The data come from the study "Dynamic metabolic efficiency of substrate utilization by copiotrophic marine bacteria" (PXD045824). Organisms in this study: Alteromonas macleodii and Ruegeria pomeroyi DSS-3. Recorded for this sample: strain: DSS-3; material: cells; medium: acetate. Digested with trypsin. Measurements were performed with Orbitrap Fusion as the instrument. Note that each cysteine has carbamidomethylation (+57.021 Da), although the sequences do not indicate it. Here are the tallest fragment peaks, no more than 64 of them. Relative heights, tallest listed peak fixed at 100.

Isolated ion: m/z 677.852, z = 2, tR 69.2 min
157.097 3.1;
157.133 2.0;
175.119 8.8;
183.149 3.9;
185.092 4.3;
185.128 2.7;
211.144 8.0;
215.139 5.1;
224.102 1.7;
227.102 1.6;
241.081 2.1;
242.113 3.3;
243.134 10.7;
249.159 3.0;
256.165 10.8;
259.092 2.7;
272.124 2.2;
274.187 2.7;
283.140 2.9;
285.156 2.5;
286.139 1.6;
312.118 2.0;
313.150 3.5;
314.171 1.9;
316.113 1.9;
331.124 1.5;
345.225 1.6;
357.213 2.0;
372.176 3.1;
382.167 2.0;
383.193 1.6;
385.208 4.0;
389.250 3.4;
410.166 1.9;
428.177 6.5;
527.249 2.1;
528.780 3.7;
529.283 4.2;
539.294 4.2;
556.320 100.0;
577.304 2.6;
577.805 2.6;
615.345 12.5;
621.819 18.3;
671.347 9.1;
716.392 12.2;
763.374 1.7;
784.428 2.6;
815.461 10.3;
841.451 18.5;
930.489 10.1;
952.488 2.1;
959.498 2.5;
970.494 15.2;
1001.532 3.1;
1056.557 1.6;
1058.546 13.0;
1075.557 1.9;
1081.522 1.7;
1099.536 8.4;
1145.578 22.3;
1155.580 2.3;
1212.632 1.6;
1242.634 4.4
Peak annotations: 157.133 = internal AL-CO | 175.119 = y1+ | 185.128 = internal AL | 215.139 = internal LE-CO | 241.081 = internal EE-H2O | 243.134 = internal LE | 256.165 = b3+ | 259.092 = internal EE | 274.187 = y2+ | 283.140 = internal PGQ | 285.156 = internal GQV | 286.139 = internal GLD | 314.171 = internal ALE | 316.113 = internal EEG | 357.213 = a4+ | 372.176 = internal LEE | 383.193 = internal GLDP | 385.208 = b4+ | 539.294 = y5-NH3+ | 556.320 = y5+ | 671.347 = y6+ | 784.428 = y7+ | 841.451 = y8+ | 952.488 = y9-H2O+ | 970.494 = y9+ | 1081.522 = b11+ | 1099.536 = y10+
Possible sequences:
1) AALEEGLDPGQVR [99%]
Mods: none | Formula: C57H95N17O21 | Explained intensity: 55% | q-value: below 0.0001 | Precursor neutral mass: 1353.689 Da
Likely interfering peptide: IPSGADVTPETLR (2+), giving 211.144 = b2+ | 389.250 = y3+ | 615.345 = y5+ | 716.392 = y6+ | 815.461 = y7+ | 930.489 = y8+ | 1058.546 = y10+ | 1145.578 = y11+ | 1242.634 = y12+